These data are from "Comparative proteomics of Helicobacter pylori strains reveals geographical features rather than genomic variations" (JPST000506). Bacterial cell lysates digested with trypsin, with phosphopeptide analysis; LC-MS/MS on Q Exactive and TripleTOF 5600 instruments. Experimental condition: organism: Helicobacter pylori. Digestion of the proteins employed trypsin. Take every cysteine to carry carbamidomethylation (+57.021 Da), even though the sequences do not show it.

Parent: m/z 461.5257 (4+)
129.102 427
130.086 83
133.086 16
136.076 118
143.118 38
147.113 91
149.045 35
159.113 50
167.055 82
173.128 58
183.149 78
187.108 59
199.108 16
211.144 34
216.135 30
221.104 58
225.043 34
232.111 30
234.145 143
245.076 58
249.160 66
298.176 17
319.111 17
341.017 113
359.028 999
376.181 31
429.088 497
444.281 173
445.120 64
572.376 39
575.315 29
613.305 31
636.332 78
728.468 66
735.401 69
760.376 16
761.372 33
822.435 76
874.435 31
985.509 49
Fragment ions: y1 at 147.113; y2 at 234.145; y4 at 444.281; y5 at 572.376; y7 at 728.468; y1-H2O at 129.102; y1-NH3 at 130.086; y2-H2O at 216.135; b9-NH3 at 985.509
Interpretation: KIRFPESSGIGVKPISK [fairly high, 85%] / something unlisted [very low, 15%]
PTMs: none
Molecular formula: C84H143N23O23
Share of listed intensity explained: 27%
Bonds covered: 5 of 16
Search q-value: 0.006
Source protein: Isocitrate dehydrogenase [NADP] (icd, P56063)
Position in protein: 196-212
Protein's organism: Helicobacter pylori
Neutral mass: 1842.074 Da